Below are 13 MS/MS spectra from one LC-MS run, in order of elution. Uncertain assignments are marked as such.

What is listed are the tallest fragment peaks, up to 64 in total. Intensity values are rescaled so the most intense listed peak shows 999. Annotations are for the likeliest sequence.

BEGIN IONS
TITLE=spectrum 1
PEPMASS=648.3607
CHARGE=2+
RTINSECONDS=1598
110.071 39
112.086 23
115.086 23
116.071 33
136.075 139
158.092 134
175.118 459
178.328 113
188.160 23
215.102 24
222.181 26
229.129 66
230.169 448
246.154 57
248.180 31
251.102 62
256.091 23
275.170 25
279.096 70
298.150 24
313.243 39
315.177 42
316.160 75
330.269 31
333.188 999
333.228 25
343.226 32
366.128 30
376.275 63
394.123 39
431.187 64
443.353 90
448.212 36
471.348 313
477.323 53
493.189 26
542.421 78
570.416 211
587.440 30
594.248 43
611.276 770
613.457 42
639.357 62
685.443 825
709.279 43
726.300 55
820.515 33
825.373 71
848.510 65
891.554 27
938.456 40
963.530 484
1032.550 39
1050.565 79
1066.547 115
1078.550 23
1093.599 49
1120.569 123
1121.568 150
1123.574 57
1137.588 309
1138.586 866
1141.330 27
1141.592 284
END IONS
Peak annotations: 175.118: y1; 246.154: y2; 333.188: y3; 448.212: y4; 611.276: y5; 726.300: y6; 825.373: y7; 938.456: y8; 471.348: b2; 570.416: b3; 685.443: b4; 343.226: b4++; 848.510: b5; 963.530: b6; 1050.565: b7; 158.092: y1-NH3; 229.129: y2-NH3; 315.177: y3-H2O; 316.160: y3-NH3; 431.187: y4-NH3; 594.248: y5-NH3; 709.279: y6-NH3; 1032.550: b7-H2O; 330.269: a1; 443.353: a2; 542.421: a3; 820.515: a5; 639.357: precursor-H2O++; 215.102: internal-VD; 251.102: internal-DY-CO; 279.096: internal-DY; 366.128: internal-YDS; 394.123: internal-DYD; 493.189: internal-VDYD; 112.086: immonium R-NH3; 136.075: immonium Y; 230.169: cleaved tag
Top candidate: (+229.16)-KLVDYDSAR (0.95)
Intensity explained: 70%
Cleavages seen: 8 of 8

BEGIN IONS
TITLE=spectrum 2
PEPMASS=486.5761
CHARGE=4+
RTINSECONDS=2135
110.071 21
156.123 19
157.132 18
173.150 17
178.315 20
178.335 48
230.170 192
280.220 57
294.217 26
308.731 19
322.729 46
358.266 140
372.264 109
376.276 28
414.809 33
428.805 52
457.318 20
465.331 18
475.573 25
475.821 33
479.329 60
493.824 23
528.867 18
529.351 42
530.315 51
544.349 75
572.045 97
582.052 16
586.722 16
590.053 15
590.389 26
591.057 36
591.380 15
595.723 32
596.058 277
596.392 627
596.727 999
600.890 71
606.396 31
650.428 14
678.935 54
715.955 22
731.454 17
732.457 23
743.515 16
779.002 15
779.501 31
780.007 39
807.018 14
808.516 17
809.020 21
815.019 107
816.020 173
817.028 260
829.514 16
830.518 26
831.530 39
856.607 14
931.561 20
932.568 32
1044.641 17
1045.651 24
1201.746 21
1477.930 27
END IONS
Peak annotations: 376.276: y1; 530.315: y3; 493.824: y5++; 544.349: y6++; 600.890: y7++; 650.428: y8++; 678.935: y9++; 294.217: b1++; 322.729: b2++; 743.515: b3; 372.264: b3++; 856.607: b4; 428.805: b4++; 479.329: b5++; 528.867: b6++; 358.266: y1-H2O; 230.170: cleaved tag
Top candidate: (+229.16)-K(+229.16)GVITVK(+229.16)D(-18.01)GK(+229.16) (0.40)

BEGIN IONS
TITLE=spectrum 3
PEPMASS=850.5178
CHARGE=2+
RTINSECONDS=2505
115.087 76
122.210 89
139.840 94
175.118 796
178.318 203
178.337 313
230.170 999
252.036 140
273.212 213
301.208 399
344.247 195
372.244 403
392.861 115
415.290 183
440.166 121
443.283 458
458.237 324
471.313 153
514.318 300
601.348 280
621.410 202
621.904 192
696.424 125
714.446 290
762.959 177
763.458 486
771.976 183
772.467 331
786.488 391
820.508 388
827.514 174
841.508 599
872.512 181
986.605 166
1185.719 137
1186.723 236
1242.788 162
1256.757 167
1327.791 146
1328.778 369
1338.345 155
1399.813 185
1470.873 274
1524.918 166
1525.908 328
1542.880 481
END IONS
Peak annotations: 175.118: y1; 1185.719: y11; 1256.757: y12; 1327.791: y13; 301.208: b1; 372.244: b2; 443.283: b3; 514.318: b4; 1524.918: b14; 762.959: b14++; 273.212: a1; 344.247: a2; 415.290: a3; 841.508: precursor-NH3++; 230.170: cleaved tag; 763.458: b14++ iso1; 1186.723: y11 iso1
Top candidate: (+229.16)-AAAAARVVLSSAARR at M+1 (0.50)

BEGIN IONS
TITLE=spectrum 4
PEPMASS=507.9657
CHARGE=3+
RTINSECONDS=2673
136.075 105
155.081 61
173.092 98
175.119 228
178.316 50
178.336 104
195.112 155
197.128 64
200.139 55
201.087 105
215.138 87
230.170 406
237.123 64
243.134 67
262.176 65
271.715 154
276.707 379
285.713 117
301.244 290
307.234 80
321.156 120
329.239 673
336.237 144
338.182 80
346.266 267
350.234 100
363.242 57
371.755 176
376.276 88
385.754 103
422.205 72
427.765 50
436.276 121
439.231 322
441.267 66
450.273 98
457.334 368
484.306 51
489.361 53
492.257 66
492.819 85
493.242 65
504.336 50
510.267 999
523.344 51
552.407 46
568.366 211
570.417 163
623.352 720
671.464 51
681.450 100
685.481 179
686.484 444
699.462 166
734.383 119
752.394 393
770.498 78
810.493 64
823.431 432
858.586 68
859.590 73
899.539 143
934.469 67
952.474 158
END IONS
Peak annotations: 175.119: y1; 338.182: y2; 439.231: y3; 510.267: y4; 623.352: y5; 752.394: y6; 823.431: y7; 952.474: y8; 457.334: b2; 570.417: b3; 285.713: b3++; 699.462: b4; 350.234: b4++; 770.498: b5; 385.754: b5++; 899.539: b6; 450.273: b6++; 321.156: y2-NH3; 422.205: y3-NH3; 492.257: y4-H2O; 493.242: y4-NH3; 734.383: y6-H2O; 934.469: y8-H2O; 552.407: b3-H2O; 276.707: b3-H2O++; 681.450: b4-H2O; 441.267: b6-H2O++; 671.464: a4; 155.081: internal-AT-H2O; 173.092: internal-AT; 201.087: internal-EA; 215.138: internal-LE-CO; 243.134: internal-LE; 136.075: immonium Y; 230.170: cleaved tag
Top candidate: VK(+229.16)LEAEIATYR (0.99)
Intensity explained: 63%
Cleavages seen: 9 of 10
Protein's organism: Homo sapiens

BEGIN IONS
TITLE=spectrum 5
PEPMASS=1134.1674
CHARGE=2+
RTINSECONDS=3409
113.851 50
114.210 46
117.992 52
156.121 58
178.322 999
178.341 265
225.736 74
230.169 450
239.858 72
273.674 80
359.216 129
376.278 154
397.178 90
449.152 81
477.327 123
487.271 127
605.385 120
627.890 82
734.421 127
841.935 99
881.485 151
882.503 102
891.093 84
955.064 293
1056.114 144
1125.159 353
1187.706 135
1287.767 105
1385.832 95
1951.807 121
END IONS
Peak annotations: 376.278: y1; 477.327: y2; 605.385: y3; 734.421: y4; 881.485: y5; 359.216: b1; 487.271: b3; 1187.706: b7; 1385.832: b9; 1125.159: precursor-NH3++; 230.169: cleaved tag
Top candidate: (+229.16)-EAGITEK(+229.16)VVFEQTK(+229.16) at M+1 (0.99)
Intensity explained: 40%
Cleavages seen: 8 of 13
Protein's organism: Homo sapiens

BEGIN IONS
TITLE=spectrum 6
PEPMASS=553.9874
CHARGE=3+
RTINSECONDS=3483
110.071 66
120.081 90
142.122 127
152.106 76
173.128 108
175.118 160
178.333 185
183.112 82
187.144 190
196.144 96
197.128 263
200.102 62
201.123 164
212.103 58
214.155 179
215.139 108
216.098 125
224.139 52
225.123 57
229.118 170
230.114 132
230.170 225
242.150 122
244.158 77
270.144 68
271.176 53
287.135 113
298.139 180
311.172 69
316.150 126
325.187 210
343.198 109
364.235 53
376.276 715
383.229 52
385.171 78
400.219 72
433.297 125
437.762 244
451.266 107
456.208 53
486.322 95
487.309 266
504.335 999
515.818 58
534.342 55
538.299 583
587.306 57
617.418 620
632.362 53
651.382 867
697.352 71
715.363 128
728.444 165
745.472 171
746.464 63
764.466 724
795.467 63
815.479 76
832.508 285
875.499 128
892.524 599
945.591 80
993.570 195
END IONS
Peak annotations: 376.276: y1; 504.335: y2; 617.418: y3; 745.472: y4; 832.508: y5; 945.591: y6; 229.118: b2; 316.150: b3; 587.306: b6; 715.363: b7; 486.322: y2-H2O; 487.309: y2-NH3; 244.158: y2-NH3++; 728.444: y4-NH3; 815.479: y5-NH3; 298.139: b3-H2O; 697.352: b7-H2O; 201.123: a2; 287.135: internal-SAQ; 400.219: internal-LSAQ; 230.170: cleaved tag
Top candidate: IDSLSAQLSQLQK(+229.16) (0.99)
Intensity explained: 41%
Cleavages seen: 9 of 12
Protein's organism: Homo sapiens

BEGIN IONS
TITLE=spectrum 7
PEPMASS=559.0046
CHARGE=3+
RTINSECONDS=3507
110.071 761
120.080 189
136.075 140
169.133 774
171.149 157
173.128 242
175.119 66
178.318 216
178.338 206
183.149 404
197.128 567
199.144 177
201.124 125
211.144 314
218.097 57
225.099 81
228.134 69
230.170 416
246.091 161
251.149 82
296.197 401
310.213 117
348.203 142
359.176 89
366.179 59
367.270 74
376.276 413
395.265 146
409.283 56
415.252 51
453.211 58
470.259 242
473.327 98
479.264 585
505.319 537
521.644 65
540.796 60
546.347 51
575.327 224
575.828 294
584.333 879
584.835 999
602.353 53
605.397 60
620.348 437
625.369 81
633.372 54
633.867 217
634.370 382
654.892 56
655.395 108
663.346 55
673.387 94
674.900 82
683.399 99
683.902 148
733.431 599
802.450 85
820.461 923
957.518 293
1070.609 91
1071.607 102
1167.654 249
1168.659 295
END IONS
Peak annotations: 376.276: y1; 505.319: y2; 620.348: y3; 733.431: y4; 820.461: y5; 957.518: y6; 479.264: y6++; 1070.609: y7; 1167.654: y8; 584.333: y8++; 633.867: y9++; 683.399: y10++; 211.144: b2; 310.213: b3; 409.283: b4; 605.397: b6; 802.450: y5-H2O; 470.259: y6-H2O++; 575.327: y8-H2O++; 183.149: a2; 169.133: internal-PV-CO; 171.149: internal-VV-CO; 173.128: internal-SL-CO; 197.128: internal-PV; 199.144: internal-VV; 201.124: internal-SL; 225.099: internal-HS; 251.149: internal-LH; 296.197: internal-PVV; 348.203: internal-PLH; 395.265: internal-PVVV; 453.211: internal-HSLD; 663.346: internal-PLHSLD; 110.071: immonium H; 230.170: cleaved tag; 575.828: y8-H2O++ iso1; 584.835: y8++ iso1; 683.902: y10++ iso1; 1071.607: y7 iso1; 1168.659: y8 iso1
Top candidate: LPVVVPLHSLDEK(+229.16) (0.99)
Intensity explained: 83%
Cleavages seen: 11 of 12
Protein's organism: Homo sapiens

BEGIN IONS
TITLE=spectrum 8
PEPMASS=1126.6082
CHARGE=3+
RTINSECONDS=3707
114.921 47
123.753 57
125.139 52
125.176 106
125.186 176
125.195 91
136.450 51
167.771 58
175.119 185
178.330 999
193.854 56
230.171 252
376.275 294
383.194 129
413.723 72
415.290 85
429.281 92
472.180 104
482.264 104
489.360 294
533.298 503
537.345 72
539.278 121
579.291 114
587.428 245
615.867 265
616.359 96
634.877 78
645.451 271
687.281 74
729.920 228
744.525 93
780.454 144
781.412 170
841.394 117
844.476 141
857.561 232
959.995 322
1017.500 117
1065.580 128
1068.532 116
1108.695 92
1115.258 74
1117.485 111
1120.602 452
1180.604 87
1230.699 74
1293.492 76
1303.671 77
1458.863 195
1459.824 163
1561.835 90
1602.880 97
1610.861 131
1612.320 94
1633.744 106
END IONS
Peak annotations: 175.119: y1; 579.291: y4; 1065.580: y6; 533.298: y6++; 1180.604: y7; 1561.835: y11; 781.412: y11++; 959.995: y14++; 1017.500: y15++; 587.428: b1; 857.561: b4; 429.281: b4++; 615.867: b7++; 729.920: b9++; 780.454: b10++; 844.476: b11++; 1120.602: precursor-NH3+++; 230.171: cleaved tag
Top candidate: (+229.16)-K(+229.16)VGNPFELDTQQGPQVDK(+229.16)EQFER at M+1 (0.99)
Intensity explained: 42%
Cleavages seen: 12 of 22
Protein's organism: Homo sapiens

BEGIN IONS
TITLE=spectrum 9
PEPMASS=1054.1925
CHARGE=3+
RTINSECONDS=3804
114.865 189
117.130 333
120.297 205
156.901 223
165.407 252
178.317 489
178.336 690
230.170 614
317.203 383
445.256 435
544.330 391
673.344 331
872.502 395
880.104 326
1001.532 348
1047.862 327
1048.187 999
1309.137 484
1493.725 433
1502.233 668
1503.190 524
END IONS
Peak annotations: 673.344: y12++; 317.203: b1; 445.256: b2; 544.330: b3; 872.502: b6; 1001.532: b7; 1047.862: precursor-H2O+++; 1048.187: precursor-NH3+++; 230.170: cleaved tag
Top candidate: (+229.16)-SQVQSLEQEVAQEEGTSQALREEAQR at M+1 (0.40); (+229.16)-SQVQSLEQEVAQ(+0.98)EEGTSQALREEAQR (0.10); (+229.16)-SQVQSLEQ(+0.98)EVAQEEGTSQALREEAQR (0.05)

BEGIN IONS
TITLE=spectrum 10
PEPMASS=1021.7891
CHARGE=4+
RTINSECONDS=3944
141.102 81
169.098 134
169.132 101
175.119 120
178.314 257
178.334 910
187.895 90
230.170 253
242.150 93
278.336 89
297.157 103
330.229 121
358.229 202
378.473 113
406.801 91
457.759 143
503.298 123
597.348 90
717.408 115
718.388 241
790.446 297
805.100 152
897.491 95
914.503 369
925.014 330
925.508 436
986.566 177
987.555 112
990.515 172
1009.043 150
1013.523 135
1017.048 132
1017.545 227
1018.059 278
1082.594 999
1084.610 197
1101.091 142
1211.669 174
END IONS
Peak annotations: 175.119: y1; 503.298: y4; 718.388: y6; 914.503: y8; 457.759: y8++; 1082.594: y10; 790.446: b12++; 925.014: b15++; 1017.048: b17++; 1101.091: b19++; 897.491: y8-NH3; 597.348: b8-H2O++; 1017.545: precursor-NH3++++; 141.102: internal-PA-CO; 169.098: internal-PA; 242.150: internal-IQ; 297.157: internal-PAQ; 230.170: cleaved tag; 925.508: b15++ iso1
Top candidate: RVEIQMPK(+229.16)PAEAPTAPSPAQTLENSEPAPVSQLQSR (0.90)
Intensity explained: 55%
Cleavages seen: 9 of 35
Protein's organism: Homo sapiens

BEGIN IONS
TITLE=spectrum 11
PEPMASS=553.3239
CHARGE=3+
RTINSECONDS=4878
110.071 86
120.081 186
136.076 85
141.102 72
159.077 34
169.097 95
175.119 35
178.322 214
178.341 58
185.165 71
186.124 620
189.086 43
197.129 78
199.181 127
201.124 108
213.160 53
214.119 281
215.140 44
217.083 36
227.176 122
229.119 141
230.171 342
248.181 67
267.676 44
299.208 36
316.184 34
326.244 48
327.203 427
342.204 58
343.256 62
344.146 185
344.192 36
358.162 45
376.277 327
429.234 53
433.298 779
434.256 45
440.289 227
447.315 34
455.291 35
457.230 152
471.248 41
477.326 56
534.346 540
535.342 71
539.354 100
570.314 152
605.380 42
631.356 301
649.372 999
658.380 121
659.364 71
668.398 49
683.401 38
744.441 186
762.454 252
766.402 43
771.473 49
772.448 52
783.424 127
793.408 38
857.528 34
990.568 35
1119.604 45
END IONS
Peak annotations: 376.277: y1; 433.298: y2; 534.346: y3; 267.676: y3++; 649.372: y4; 762.454: y5; 990.568: y7; 1119.604: y8; 214.119: b2; 327.203: b3; 440.289: b4; 539.354: b5; 668.398: b6; 783.424: b7; 631.356: y4-H2O; 316.184: y4-H2O++; 744.441: y5-H2O; 857.528: y6-H2O; 766.402: b7-NH3; 186.124: a2; 299.208: a3; 159.077: internal-TG; 185.165: internal-VL-CO; 189.086: internal-DT-CO; 199.181: internal-LI-CO; 201.124: internal-VE-CO; 213.160: internal-VL; 217.083: internal-DT; 227.176: internal-LI; 229.119: internal-VE; 326.244: internal-VLI; 342.204: internal-IVE; 344.146: internal-VED; 358.162: internal-EDI; 457.230: internal-IVED; 471.248: internal-EDII; 230.171: cleaved tag
Top candidate: NVLIVEDIIDTGK(+229.16) (0.99)
Intensity explained: 78%
Cleavages seen: 11 of 12
Protein's organism: Homo sapiens

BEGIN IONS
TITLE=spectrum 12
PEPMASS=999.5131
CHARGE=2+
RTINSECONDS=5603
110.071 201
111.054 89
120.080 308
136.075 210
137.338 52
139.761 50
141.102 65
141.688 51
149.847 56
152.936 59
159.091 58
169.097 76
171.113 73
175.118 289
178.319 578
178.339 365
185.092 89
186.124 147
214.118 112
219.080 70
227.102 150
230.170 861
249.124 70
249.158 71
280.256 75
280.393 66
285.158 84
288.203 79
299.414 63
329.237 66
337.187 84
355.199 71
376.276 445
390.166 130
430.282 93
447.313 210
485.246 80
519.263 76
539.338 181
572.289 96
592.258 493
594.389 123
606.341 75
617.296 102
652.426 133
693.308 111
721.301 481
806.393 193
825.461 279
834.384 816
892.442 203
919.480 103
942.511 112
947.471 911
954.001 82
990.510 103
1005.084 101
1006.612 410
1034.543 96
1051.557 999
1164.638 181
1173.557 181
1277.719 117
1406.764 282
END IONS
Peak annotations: 175.118: y1; 288.203: y2; 825.461: y6; 1051.557: y8; 1164.638: y9; 1277.719: y10; 1406.764: y11; 592.258: b3; 721.301: b4; 834.384: b5; 947.471: b6; 1173.557: b8; 693.308: a4; 806.393: a5; 919.480: a6; 990.510: precursor-H2O++; 227.102: internal-PE; 390.166: internal-PEY; 120.080: immonium F; 136.075: immonium Y; 230.170: cleaved tag
Top candidate: (+229.16)-SC(+57.02)DELIPEYLNFIR (0.99)
Intensity explained: 57%
Cleavages seen: 7 of 13
Protein's organism: Homo sapiens
Termini: one end was not made by the enzyme

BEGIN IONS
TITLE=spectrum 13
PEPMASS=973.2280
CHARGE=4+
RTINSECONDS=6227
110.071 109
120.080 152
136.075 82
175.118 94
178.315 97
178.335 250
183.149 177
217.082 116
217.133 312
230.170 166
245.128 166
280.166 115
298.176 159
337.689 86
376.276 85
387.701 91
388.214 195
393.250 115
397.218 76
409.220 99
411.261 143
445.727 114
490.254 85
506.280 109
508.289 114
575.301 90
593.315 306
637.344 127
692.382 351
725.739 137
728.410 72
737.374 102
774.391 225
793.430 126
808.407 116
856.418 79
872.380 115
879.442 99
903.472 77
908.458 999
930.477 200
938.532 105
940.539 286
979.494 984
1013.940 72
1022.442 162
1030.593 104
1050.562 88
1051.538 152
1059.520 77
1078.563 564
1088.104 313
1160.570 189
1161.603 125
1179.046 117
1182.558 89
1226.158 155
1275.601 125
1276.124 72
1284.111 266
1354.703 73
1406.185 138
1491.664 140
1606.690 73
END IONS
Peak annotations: 175.118: y1; 409.220: y3; 508.289: y4; 774.391: y6; 387.701: y6++; 930.477: y8; 1059.520: y9; 1160.570: y10; 1275.601: y11; 1491.664: y13; 1606.690: y14; 872.380: y15++; 1022.442: y17++; 1179.046: y20++; 1284.111: y22++; 856.418: y22+++; 1406.185: y24++; 506.280: b2; 593.315: b3; 692.382: b4; 793.430: b5; 908.458: b6; 979.494: b7; 1078.563: b8; 245.128: y2-NH3; 1013.940: y17-NH3++; 575.301: b3-H2O; 1050.562: a8; 217.082: internal-TD; 280.166: internal-PIS-H2O; 298.176: internal-PIS; 411.261: internal-PISL; 110.071: immonium H; 120.080: immonium F; 230.170: cleaved tag
Top candidate: (+229.16)-EFSVTDAVPFPISLIWNHDSEDTEGVHEVFSR at M+1 (0.99)
Intensity explained: 65%
Cleavages seen: 21 of 31
Protein's organism: Homo sapiens

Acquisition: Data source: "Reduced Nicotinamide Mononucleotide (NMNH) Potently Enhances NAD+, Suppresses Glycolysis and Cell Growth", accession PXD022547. Sample from Homo sapiens. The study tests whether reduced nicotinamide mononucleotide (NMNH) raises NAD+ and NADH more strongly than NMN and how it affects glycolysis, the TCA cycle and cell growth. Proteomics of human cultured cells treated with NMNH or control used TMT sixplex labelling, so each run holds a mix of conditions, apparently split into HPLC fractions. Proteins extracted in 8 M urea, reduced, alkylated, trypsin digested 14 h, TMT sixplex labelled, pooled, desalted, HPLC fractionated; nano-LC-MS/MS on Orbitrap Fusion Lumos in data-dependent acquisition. Sample details: material: cultured cells. Enzymatic digestion was performed using trypsin. Instrument and fragmentation method: Orbitrap Fusion Lumos, HCD.